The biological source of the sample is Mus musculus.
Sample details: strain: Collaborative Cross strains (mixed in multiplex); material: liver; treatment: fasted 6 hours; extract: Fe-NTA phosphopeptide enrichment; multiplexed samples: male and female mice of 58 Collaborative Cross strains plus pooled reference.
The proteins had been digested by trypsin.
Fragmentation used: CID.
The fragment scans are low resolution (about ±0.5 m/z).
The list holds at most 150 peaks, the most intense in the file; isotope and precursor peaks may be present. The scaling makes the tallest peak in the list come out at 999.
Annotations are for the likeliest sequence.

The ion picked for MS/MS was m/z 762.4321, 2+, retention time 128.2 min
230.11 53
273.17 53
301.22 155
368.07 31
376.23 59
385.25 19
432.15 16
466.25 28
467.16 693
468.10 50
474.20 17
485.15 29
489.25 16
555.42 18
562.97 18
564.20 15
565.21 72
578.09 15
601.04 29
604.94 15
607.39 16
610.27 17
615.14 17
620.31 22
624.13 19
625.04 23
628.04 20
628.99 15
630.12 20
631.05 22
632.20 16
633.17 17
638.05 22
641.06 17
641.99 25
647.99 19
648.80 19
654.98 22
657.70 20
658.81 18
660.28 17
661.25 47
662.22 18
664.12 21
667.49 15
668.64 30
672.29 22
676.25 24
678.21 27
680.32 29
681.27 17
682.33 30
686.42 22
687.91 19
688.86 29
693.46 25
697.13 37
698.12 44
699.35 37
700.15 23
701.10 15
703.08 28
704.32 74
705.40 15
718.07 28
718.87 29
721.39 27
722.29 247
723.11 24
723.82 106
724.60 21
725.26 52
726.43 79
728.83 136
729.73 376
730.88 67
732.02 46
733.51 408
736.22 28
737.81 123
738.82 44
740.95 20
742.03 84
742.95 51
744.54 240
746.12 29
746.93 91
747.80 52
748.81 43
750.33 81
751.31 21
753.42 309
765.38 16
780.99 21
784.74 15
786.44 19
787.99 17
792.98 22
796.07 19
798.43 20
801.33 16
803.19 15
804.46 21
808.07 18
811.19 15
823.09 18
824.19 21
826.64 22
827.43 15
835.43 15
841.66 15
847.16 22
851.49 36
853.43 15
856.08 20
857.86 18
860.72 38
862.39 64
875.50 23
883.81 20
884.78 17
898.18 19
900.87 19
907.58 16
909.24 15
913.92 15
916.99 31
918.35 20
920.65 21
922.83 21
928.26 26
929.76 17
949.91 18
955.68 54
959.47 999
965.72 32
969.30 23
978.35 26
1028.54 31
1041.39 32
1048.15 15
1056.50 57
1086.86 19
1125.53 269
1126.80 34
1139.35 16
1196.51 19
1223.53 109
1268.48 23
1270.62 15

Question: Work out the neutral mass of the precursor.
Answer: 1522.850 Da, where the mass equals 2 times (m/z − 1.00728).

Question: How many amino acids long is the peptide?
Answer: It contains 12 residues.

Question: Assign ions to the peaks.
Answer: {"273.17": "a1+", "301.22": "b1+", "467.16": "b3-H3PO4+", "468.10": "b3-H3PO4+ 13C", "564.20": "b4-H3PO4+", "565.21": "b3+", "661.25": "b5-H3PO4+", "753.42": "prec-H2O++", "862.39": "y8+", "959.47": "y9+", "1028.54": "y10-H3PO4+", "1125.53": "y11-H3PO4+", "1223.53": "y11+"}

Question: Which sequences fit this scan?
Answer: (+229.16)-APS(+79.97)PPPLGLPLR
How sure: 0.99

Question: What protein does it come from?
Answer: Protein Shroom2 (Shroom2, A2ALU4), residues 316 to 327.

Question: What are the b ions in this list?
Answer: b1 and b3.